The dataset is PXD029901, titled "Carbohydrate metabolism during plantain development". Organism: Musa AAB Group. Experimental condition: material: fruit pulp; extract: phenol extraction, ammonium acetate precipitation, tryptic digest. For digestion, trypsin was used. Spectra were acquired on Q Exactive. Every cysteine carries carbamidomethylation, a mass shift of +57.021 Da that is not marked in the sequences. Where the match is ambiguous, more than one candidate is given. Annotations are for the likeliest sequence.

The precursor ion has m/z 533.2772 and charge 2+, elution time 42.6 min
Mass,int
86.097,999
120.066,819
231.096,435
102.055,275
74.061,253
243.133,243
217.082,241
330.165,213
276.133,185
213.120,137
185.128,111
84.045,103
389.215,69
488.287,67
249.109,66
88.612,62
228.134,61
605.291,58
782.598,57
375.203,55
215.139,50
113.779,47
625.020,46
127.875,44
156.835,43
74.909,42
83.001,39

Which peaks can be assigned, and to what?
120.07 -> y1; 249.11 -> y2; 217.08 -> b2; 330.17 -> b3; 605.29 -> b5; 102.06 -> y1-18; 231.10 -> y2-18; 74.06 -> a1; 215.14 -> int(LE-28); 228.13 -> int(QV); 243.13 -> int(LE); 276.13 -> int(FQ); 375.20 -> int(FQV); 488.29 -> int(IFQV); 84.05 -> immonium E-18; 86.10 -> immonium L/I

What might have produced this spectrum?
TDIFQVLET (confidence 99%)

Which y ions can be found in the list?
y1 and y2.

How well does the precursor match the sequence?
We calculate m/z 533.2768, so the error is +0.8 ppm.

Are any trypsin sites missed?
The peptide contains none.